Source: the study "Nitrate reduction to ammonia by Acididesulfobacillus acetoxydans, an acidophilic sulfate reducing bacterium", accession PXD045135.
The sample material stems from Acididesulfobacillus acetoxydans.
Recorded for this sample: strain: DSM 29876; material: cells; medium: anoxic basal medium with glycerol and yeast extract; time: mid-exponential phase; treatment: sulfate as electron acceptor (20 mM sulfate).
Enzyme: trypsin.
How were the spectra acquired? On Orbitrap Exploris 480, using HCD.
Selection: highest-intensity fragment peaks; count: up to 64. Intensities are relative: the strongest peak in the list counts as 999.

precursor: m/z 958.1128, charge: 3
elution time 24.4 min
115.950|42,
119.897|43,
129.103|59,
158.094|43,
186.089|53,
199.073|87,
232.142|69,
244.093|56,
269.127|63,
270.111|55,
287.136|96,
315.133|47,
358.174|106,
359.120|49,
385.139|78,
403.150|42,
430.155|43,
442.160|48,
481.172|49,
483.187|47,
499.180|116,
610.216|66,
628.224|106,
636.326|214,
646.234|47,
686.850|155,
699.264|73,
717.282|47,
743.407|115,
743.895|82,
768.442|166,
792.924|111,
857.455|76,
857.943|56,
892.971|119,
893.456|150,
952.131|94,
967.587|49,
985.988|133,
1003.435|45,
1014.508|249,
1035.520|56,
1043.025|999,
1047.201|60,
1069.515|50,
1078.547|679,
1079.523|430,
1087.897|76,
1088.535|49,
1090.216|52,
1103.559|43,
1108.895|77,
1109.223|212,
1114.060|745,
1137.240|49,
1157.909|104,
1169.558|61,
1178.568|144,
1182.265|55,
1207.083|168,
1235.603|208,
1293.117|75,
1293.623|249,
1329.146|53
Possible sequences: {"ESADGGEAAGGGEAEVLTPEEQLSRAEGR": 0.99}
PTMs: none
Share of listed intensity explained: 66%
Protein's organism: Acididesulfobacillus acetoxydans
Precursor neutral mass: 2871.317 Da
Assignments:
115.950|42 [?],
119.897|43 [?],
129.103|59 [?],
158.094|43 [y1-NH3],
186.089|53 [int(AGG)],
199.073|87 [b2-H2O],
232.142|69 [y2],
244.093|56 [int(ADG)],
269.127|63 [?],
270.111|55 [b3-H2O],
287.136|96 [?],
315.133|47 [int(GGEA)],
358.174|106 [?],
359.120|49 [int(DGGE)],
385.139|78 [b4-H2O],
403.150|42 [b4],
430.155|43 [?],
442.160|48 [b5-H2O],
481.172|49 [?],
483.187|47 [?],
499.180|116 [b6-H2O],
610.216|66 [?],
628.224|106 [b7-H2O],
636.326|214 [y11++],
646.234|47 [b7],
686.850|155 [y12++],
699.264|73 [b8-H2O],
717.282|47 [b8],
743.407|115 [y13++],
743.895|82 [?],
768.442|166 [?],
792.924|111 [y14++],
857.455|76 [y15++],
857.943|56 [?],
892.971|119 [y16++],
893.456|150 [?],
952.131|94 [precursor-H2O+++],
967.587|49 [?],
985.988|133 [y18++],
1003.435|45 [?],
1014.508|249 [y19++],
1035.520|56 [?],
1043.025|999 [y20++],
1047.201|60 [?],
1069.515|50 [y21-H2O++],
1078.547|679 [y21++],
1079.523|430 [?],
1087.897|76 [?],
1088.535|49 [?],
1090.216|52 [?],
1103.559|43 [?],
1108.895|77 [?],
1109.223|212 [?],
1114.060|745 [y22++],
1137.240|49 [?],
1157.909|104 [?],
1169.558|61 [y23-H2O++],
1178.568|144 [y23++],
1182.265|55 [?],
1207.083|168 [y24++],
1235.603|208 [y25++],
1293.117|75 [y26++],
1293.623|249 [?],
1329.146|53 [?]